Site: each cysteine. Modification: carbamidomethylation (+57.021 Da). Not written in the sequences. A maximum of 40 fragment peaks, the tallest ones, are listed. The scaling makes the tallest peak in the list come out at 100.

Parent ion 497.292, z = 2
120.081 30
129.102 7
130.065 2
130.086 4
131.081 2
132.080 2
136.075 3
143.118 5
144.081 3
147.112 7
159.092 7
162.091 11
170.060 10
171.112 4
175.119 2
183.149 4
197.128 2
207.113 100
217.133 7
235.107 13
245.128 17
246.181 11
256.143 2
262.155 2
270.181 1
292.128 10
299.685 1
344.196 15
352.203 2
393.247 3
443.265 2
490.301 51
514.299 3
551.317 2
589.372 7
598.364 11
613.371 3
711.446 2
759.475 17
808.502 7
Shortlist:
#1 SFGIVPFVK (confident)
Mods: none
Chemical formula: C50H76N10O11
Matched intensity: 80%
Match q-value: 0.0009
Source protein: Carbamoyl phosphate synthase arginine-specific large chain (DASC09_018130, A0AAV5QI21)
Location: 562-570
Observed mass: 992.569 Da
Residues whose order the peaks leave open: S1-F2
Assigned peaks: 120.081: imm F; 129.102: y1-H2O+; 130.086: y1-NH3+; 143.118: GI-CO internal; 147.112: y1+; 171.112: GI internal; 197.128: VP internal; 207.113: a2+; 217.133: PF-CO internal; 235.107: b2+; 245.128: PF internal; 246.181: y2+; 270.181: GIV internal; 292.128: b3+; 344.196: VPF internal; 393.247: y3+; 443.265: VPFV internal; 490.301: y4+; 589.372: y5+; 759.475: y7+

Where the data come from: Organism: Saccharomycopsis capsularis. Recorded for this sample: strain: CBS7262; material: cells; time: vegetative growth, 3 days; medium: YPD agar. Digest: trypsin. MS instrument: Q Exactive. Fragment m/z values are singly charged equivalents where a charge could be assigned, and as recorded otherwise.